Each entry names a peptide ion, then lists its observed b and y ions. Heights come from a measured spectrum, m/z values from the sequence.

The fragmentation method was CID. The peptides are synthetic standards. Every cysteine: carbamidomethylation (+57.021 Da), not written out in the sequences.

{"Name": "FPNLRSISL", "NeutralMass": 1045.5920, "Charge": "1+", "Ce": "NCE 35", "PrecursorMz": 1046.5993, "ms2": [[332.218, 1.8, "y3"], [359.171, 5.5, "b3"], [419.250, 3.6, "y4"], [472.255, 18.2, "b4"], [575.351, 18.2, "y5"], [628.357, 100.0, "b5"], [688.435, 34.5, "y6"], [715.389, 30.9, "b6"], [802.478, 43.6, "y7"], [828.473, 34.5, "b7"], [899.531, 14.6, "y8"], [915.505, 100.0, "b8"]]}

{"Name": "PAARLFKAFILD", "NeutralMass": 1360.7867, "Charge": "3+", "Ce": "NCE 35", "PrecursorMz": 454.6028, "ms2": [[247.129, 25.0, "y2"], [396.235, 10.0, "b4"], [428.264, 5.0, "b8++"], [501.798, 20.0, "b9++"], [558.340, 100.0, "b10++"], [597.356, 40.0, "y10++"], [614.882, 50.0, "b11++"], [632.874, 55.0, "y11++"], [656.388, 20.0, "b6"]]}

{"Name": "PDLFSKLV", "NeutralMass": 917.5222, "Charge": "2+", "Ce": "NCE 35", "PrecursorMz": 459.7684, "ms2": [[213.087, 100.0, "b2"], [231.170, 36.1, "y2"], [297.186, 2.8, "y5++"], [326.171, 63.9, "b3"], [344.687, 8.3, "b6++"], [353.729, 2.8, "y6++"], [359.265, 15.3, "y3"], [401.229, 84.7, "b7++"], [411.242, 4.2, "y7++"], [446.297, 79.2, "y4"], [473.239, 18.1, "b4"], [560.271, 13.9, "b5"], [593.366, 77.8, "y5"], [688.366, 75.0, "b6"], [706.450, 88.9, "y6"], [801.451, 37.5, "b7"], [821.477, 36.1, "y7"]]}

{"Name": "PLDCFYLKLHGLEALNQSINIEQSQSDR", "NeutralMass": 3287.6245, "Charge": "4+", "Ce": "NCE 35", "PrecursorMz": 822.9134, "ms2": [[290.146, 5.0, "y2"], [296.638, 2.0, "y5++"], [326.171, 3.0, "b3"], [360.667, 2.0, "y6++"], [377.178, 15.0, "y3"], [425.188, 4.0, "y7++"], [481.731, 4.0, "y8++"], [486.202, 2.0, "b4"], [505.237, 14.0, "y4"], [529.606, 3.0, "b13+++"], [538.752, 6.0, "y9++"], [553.285, 2.0, "b14+++"], [575.802, 2.0, "b9++"], [590.980, 2.0, "b15+++"], [592.269, 40.0, "y5"], [595.294, 6.0, "y10++"], [628.994, 8.0, "b16+++"], [633.270, 2.0, "b5"], [638.810, 4.0, "y11++"], [644.331, 5.0, "b10++"], [671.680, 19.0, "b17+++"], [672.842, 20.0, "b11++"], [700.691, 43.0, "b18+++"], [702.839, 10.0, "y12++"], [713.686, 2.0, "y19+++"], [720.327, 40.0, "y6"], [729.384, 9.0, "b12++"], [738.386, 16.0, "b19+++"], [751.380, 4.0, "y20+++"], [759.861, 3.0, "y13++"], [776.400, 70.0, "b20+++"], [793.905, 14.0, "b13++"], [796.333, 10.0, "b6"], [814.095, 82.0, "b21+++"], [829.424, 3.0, "b14++"], [849.370, 100.0, "y7"], [851.921, 40.0, "y15++"], [857.109, 28.0, "b22+++"], [885.966, 24.0, "b15++"], [899.795, 67.0, "b23+++"], [909.417, 3.0, "b7"], [928.806, 41.0, "b24+++"], [935.151, 5.0, "y24+++"], [942.987, 15.0, "b16++"], [962.454, 26.0, "y8"], [971.492, 63.0, "b25+++"], [972.985, 9.0, "y17++"], [988.494, 5.0, "y25+++"], [1000.503, 19.0, "b26+++"], [1001.495, 27.0, "y18++"], [1007.017, 13.0, "b17++"], [1026.837, 3.0, "y26+++"], [1038.845, 17.0, "b27+++"], [1050.533, 41.0, "b18++"], [1064.531, 3.0, "y27+++"], [1070.025, 2.0, "y19++"], [1076.497, 61.0, "y9"], [1107.075, 60.0, "b19++"], [1126.567, 1.0, "y20++"], [1164.096, 40.0, "b20++"], [1189.581, 7.0, "y10"], [1190.614, 5.0, "y21++"], [1220.638, 23.0, "b21++"], [1276.613, 6.0, "y11"], [1285.160, 11.0, "b22++"], [1287.655, 1.0, "b10"], [1349.189, 1.0, "b23++"]]}

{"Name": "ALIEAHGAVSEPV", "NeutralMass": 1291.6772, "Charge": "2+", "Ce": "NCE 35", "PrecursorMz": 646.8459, "ms2": [[215.139, 40.0, "y2"], [298.213, 5.3, "b3"], [318.179, 13.3, "b6++"], [344.182, 4.0, "y3"], [382.208, 2.7, "b8++"], [427.255, 1.3, "b4"], [431.214, 10.7, "y4"], [431.743, 5.3, "b9++"], [433.722, 2.7, "y9++"], [498.292, 6.7, "b5"], [530.282, 100.0, "y5"], [539.780, 6.7, "b11++"], [554.785, 6.7, "y11++"], [588.306, 36.0, "b12++"], [601.319, 8.0, "y6"], [611.327, 22.7, "y12++"], [635.351, 2.7, "b6"], [763.410, 8.0, "b8"], [862.478, 40.0, "b9"], [866.437, 2.7, "y9"], [949.510, 10.7, "b10"], [995.479, 2.7, "y10"], [1078.553, 89.4, "b11"]]}

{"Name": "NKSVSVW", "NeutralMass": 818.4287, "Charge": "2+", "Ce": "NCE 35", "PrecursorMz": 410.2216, "ms2": [[205.097, 65.0, "y1"], [243.145, 7.0, "b2"], [304.166, 4.0, "y2"], [330.177, 2.0, "b3"], [353.200, 2.0, "y6++"], [391.198, 16.0, "y3"], [429.246, 17.0, "b4"], [490.266, 3.0, "y4"], [516.278, 5.0, "b5"], [577.298, 12.0, "y5"], [615.346, 100.0, "b6"]]}

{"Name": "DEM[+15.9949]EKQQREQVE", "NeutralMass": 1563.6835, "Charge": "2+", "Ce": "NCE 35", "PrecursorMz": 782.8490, "ms2": [[245.077, 2.0, "b2"], [375.187, 3.0, "y3"], [392.112, 8.0, "b3"], [458.728, 1.0, "y7++"], [504.230, 3.0, "y4"], [521.155, 9.0, "b4"], [522.775, 8.0, "y8++"], [587.297, 18.0, "y9++"], [595.759, 9.0, "b9++"], [649.250, 5.0, "b5"], [660.331, 57.0, "y5"], [660.814, 42.0, "y10++"], [709.322, 100.0, "b11++"], [725.336, 63.0, "y11++"], [788.390, 5.0, "y6"], [905.367, 6.0, "b7"], [916.448, 45.0, "y7"], [1044.543, 19.0, "y8"], [1061.468, 8.0, "b8"], [1173.586, 9.0, "y9"], [1190.511, 14.0, "b9"], [1318.569, 2.0, "b10"]]}

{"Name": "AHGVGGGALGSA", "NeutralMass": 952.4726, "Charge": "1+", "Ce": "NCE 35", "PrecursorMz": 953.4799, "ms2": [[365.193, 2.0, "b4"], [422.215, 4.0, "b5"], [479.236, 4.0, "b6"], [532.273, 1.0, "y7"], [536.258, 7.0, "b7"], [589.294, 23.0, "y8"], [607.295, 33.0, "b8"], [688.362, 7.0, "y9"], [720.379, 100.0, "b9"], [745.384, 58.0, "y10"], [777.400, 53.0, "b10"], [864.432, 64.0, "b11"], [882.443, 10.0, "y11"]]}